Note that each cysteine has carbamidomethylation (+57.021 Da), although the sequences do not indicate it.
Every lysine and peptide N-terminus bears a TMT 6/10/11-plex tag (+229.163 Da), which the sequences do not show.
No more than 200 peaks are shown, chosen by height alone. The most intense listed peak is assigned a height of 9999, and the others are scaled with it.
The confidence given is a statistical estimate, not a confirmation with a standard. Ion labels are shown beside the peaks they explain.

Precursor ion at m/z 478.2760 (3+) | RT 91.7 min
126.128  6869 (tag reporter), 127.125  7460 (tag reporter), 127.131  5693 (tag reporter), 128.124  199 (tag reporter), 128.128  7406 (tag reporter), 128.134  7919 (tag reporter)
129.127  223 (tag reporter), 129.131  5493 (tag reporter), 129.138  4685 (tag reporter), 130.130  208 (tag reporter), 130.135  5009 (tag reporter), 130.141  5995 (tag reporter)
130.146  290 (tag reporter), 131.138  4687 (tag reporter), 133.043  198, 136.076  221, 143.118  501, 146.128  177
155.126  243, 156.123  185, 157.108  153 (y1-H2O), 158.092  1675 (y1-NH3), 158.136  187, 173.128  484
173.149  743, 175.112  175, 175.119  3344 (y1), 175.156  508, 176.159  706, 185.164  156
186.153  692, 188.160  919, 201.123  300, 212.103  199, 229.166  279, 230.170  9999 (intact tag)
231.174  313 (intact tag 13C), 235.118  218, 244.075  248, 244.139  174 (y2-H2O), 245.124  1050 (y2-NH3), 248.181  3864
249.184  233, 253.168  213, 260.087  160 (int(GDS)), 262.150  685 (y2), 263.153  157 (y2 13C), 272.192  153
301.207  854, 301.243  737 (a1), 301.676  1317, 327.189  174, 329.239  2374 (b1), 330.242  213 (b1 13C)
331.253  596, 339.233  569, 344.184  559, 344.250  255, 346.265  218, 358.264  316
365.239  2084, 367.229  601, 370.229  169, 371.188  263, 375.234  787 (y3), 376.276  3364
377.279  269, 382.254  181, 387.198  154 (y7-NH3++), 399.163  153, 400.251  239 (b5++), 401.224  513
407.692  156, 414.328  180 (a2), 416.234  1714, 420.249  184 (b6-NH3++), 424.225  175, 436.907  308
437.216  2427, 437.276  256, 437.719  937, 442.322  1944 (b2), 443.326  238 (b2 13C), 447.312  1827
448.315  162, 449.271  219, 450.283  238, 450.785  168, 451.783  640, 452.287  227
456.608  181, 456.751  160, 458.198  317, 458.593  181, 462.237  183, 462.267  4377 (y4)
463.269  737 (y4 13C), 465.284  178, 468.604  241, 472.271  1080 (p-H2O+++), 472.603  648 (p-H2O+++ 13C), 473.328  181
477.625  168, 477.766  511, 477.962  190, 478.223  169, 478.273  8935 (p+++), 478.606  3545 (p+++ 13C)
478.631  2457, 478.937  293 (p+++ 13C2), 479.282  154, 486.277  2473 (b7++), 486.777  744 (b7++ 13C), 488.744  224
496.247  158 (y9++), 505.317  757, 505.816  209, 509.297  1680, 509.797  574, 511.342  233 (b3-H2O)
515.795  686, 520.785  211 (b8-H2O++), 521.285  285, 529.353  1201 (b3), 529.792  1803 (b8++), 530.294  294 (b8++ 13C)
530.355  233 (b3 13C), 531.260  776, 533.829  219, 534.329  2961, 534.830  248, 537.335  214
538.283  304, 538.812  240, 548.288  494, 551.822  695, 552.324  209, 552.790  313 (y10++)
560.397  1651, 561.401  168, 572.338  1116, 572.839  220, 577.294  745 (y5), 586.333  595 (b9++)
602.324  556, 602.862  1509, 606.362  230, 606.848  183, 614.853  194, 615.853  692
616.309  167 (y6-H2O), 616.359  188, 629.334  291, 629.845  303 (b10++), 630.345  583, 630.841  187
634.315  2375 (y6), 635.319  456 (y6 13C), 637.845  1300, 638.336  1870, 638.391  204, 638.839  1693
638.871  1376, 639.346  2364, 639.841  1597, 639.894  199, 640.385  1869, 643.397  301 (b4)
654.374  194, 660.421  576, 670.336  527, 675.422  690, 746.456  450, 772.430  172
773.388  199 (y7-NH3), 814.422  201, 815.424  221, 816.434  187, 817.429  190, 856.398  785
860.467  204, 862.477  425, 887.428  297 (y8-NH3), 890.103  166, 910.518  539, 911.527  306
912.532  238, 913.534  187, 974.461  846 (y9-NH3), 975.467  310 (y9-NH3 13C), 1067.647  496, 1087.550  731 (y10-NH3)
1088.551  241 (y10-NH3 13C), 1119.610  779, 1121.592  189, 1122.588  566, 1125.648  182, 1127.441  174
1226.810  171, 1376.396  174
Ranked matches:
* VLSNRGDSLSR [99%]
Formula: C56[13C]4H106N19[15N]O20
Theoretical neutral mass: 1431.7997 Da
Intensity explained: 61%
Species: Homo sapiens
Neutral mass: 1431.806 Da
Order not shown by the fragments: none

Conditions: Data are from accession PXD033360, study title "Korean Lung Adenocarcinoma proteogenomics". Taxonomy: Homo sapiens. Conditions of this sample: material: lung tissue; clinical group: never-smoker lung adenocarcinoma without EGFR or ALK alteration; extract: tryptic peptides, high-pH reversed-phase fraction, global proteome; fraction: 23. Proteins were cut into peptides with trypsin. Note that the data were acquired on Q Exactive with HCD fragmentation.